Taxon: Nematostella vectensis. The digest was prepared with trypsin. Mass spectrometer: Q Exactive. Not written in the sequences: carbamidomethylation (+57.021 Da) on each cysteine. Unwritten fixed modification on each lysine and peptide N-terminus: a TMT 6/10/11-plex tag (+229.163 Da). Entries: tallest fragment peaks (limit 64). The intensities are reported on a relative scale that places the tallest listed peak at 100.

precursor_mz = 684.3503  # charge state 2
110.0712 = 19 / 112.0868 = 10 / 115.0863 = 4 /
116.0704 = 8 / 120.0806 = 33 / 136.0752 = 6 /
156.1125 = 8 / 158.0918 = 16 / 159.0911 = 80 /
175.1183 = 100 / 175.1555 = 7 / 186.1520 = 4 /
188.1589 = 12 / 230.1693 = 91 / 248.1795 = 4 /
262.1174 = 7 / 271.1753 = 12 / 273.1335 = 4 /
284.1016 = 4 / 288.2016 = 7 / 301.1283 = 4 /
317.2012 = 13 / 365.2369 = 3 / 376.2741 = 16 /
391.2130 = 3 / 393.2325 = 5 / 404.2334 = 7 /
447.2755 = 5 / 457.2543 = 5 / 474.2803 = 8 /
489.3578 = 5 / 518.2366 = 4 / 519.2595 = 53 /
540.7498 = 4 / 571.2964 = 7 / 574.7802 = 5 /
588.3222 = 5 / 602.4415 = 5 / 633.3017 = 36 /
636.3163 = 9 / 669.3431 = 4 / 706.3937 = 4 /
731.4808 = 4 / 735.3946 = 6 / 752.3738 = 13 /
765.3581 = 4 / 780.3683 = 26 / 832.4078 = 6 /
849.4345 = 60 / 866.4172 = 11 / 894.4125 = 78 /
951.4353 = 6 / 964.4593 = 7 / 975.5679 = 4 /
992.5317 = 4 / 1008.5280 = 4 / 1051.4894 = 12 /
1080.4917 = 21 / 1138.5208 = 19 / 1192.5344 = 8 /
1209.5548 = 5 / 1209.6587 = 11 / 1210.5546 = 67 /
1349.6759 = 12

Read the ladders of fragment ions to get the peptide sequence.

The precursor is at m/z 684.3503, its charge is 2+, and its neutral mass is 1366.686 Da.

In the y series, reading runs from the C-terminus and begins at water plus a proton (19.018):
y1 175.1183: +156.1005 = R
y2 288.2016: +113.0833 = L/I
y3 474.2803: +186.0787 = W
y4 588.3222: +114.0419 = N
y5 735.3946: +147.0724 = F
y6 849.4345: +114.0399 = N
y7 964.4593: +115.0248 = D
y8 1051.4894: +87.0301 = S
From the last y ion up to MH+: 316.20 = S with the terminal +229.16

b ions, from the N-terminus, starting at a proton (1.007):
b1 317.2012: +316.1939 = S with the terminal +229.16
b2 404.2334: +87.0322 = S
b3 519.2595: +115.0261 = D
b4 633.3017: +114.0422 = N
b5 780.3683: +147.0666 = F
b6 894.4125: +114.0442 = N
b7 1080.4917: +186.0792 = W
Gap between the last b ion and the whole peptide (MH+, less water): 269.19 = a gap, perhaps L/I + R

The peptide in the match is SSDNFNWIR, at 1366.683 Da by calculation. The mass differences alone cannot distinguish L from I.

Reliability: 99%
Peaks accounted for: 175.12 y1 | 288.20 y2 | 474.28 y3 | 588.32 y4 | 735.39 y5 | 849.43 y6 | 964.46 y7 | 1051.49 y8 | 317.20 b1 | 404.23 b2 | 519.26 b3 | 633.30 b4 | 780.37 b5 | 894.41 b6 | 1080.49 b7 | 158.09 y1-17 | 271.18 y2-17 | 457.25 y3-17 | 571.30 y4-17 | 832.41 y6-17 | 752.37 a5 | 866.42 a6 | 262.12 NF internal | 273.13 NW-28 internal | 301.13 NW internal | 112.09 R-17 immonium | 120.08 F immonium | 159.09 W immonium | 230.17 whole tag